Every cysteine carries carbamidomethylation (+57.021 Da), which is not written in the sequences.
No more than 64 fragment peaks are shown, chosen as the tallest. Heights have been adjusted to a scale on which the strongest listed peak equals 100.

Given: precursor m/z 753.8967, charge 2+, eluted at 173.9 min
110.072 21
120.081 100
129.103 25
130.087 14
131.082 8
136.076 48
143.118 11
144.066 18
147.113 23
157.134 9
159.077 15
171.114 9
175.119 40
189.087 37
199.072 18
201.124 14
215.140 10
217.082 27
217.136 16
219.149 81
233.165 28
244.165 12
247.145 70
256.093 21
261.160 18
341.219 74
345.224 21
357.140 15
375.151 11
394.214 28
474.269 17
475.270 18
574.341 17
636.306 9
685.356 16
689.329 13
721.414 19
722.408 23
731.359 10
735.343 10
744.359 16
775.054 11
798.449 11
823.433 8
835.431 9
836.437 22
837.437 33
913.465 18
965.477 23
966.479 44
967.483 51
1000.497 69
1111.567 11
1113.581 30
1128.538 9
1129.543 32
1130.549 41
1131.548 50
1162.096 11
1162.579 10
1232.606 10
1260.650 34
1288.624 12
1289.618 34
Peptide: FVFLSDITNEPPK - 0.99
Mods: none
Precursor mass error: +1.5 ppm
Matched intensity: 37%
Bonds covered: 8 of 12
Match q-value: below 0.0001
Precursor neutral mass: 1505.779 Da
Fragment ions:
120.08: Imm-F
129.10: y1-H2O
130.09: y1-NH3
147.11: y1
219.15: a2
244.17: y2
247.15: b2
341.22: y3
394.21: b3
685.36: y6
913.47: y8
1000.50: y9
1113.58: y10
1260.65: y11

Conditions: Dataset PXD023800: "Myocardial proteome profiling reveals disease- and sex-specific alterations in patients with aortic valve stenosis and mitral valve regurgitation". Organism: Homo sapiens. Conditions of this sample: run type: pooled QC; method: Q Exactive HF-X, label-free data-dependent acquisition, unfractionated. Protease used: trypsin. Fragment ions were generated by HCD.